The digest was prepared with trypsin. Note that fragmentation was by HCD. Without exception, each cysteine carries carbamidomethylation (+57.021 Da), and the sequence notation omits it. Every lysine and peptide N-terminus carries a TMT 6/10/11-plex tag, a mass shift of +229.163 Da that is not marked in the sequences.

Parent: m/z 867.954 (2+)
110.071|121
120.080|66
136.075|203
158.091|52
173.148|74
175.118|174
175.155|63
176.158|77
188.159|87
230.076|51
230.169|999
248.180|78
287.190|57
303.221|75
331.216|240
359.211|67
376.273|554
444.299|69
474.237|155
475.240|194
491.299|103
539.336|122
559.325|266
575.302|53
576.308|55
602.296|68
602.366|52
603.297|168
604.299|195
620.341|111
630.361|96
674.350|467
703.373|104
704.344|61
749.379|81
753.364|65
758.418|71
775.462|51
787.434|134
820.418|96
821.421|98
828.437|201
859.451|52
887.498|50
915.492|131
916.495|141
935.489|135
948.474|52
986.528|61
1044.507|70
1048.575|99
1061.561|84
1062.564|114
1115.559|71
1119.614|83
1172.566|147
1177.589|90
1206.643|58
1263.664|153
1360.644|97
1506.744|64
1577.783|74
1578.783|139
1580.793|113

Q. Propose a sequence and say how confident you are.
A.
* TLDDLQAEEDK	high

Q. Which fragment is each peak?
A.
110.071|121 ?
120.080|66 ?
136.075|203 ?
158.091|52 ?
173.148|74 ?
175.118|174 ?
175.155|63 ?
176.158|77 ?
188.159|87 ?
230.076|51 ?
230.169|999 intact tag
248.180|78 ?
287.190|57 ?
303.221|75 a1
331.216|240 b1
359.211|67 ?
376.273|554 y1
444.299|69 b2
474.237|155 ?
475.240|194 ?
491.299|103 y2
539.336|122 ?
559.325|266 b3
575.302|53 ?
576.308|55 ?
602.296|68 ?
602.366|52 ?
603.297|168 ?
604.299|195 ?
620.341|111 y3
630.361|96 ?
674.350|467 b4
703.373|104 ?
704.344|61 ?
749.379|81 y4
753.364|65 ?
758.418|71 ?
775.462|51 ?
787.434|134 b5
820.418|96 y5
821.421|98 y5 13C
828.437|201 ?
859.451|52 parent-NH3(2+)
887.498|50 a6
915.492|131 b6
916.495|141 b6 13C
935.489|135 ?
948.474|52 y6
986.528|61 b7
1044.507|70 ?
1048.575|99 ?
1061.561|84 y7
1062.564|114 ?
1115.559|71 ?
1119.614|83 ?
1172.566|147 ?
1177.589|90 ?
1206.643|58 ?
1263.664|153 ?
1360.644|97 ?
1506.744|64 ?
1577.783|74 ?
1578.783|139 ?
1580.793|113 ?